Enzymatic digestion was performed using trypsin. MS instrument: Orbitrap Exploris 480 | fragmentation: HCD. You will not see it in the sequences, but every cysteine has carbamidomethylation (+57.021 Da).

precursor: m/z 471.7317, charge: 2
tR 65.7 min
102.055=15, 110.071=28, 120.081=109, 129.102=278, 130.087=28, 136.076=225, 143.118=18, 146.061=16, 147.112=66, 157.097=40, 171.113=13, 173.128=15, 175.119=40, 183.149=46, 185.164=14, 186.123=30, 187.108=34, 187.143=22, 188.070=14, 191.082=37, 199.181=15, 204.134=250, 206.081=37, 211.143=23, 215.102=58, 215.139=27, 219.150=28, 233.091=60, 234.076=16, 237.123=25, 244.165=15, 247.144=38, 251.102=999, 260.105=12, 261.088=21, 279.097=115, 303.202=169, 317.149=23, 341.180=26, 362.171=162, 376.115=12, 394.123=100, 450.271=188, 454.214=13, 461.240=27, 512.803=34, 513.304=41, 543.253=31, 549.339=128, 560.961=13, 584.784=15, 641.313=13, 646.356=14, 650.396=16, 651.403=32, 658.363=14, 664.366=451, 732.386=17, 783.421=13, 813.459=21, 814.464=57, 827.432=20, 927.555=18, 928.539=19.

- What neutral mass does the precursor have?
  In daltons, 941.449, from (m/z − 1.00728) × 2.

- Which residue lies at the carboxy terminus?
  Residue: lysine (K).

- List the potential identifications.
  1. DYDVFVGK (99%)

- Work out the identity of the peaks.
  120.08 (imm(F)), 129.10 (y1-H2O), 130.09 (y1-NH3), 136.08 (imm(Y)), 147.11 (y1), 157.10 (internal VG), 186.12 (y2-H2O), 187.11 (y2-NH3), 204.13 (y2), 215.10 (internal DV), 219.15 (internal VF-CO), 247.14 (internal VF), 251.10 (a2), 261.09 (b2-H2O), 279.10 (b2), 303.20 (y3), 362.17 (internal DVF), 376.12 (b3-H2O), 394.12 (b3), 450.27 (y4), 461.24 (internal DVFV), 549.34 (y5), 646.36 (y6-H2O), 664.37 (y6), 827.43 (y7)

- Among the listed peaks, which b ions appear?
  b2 and b3.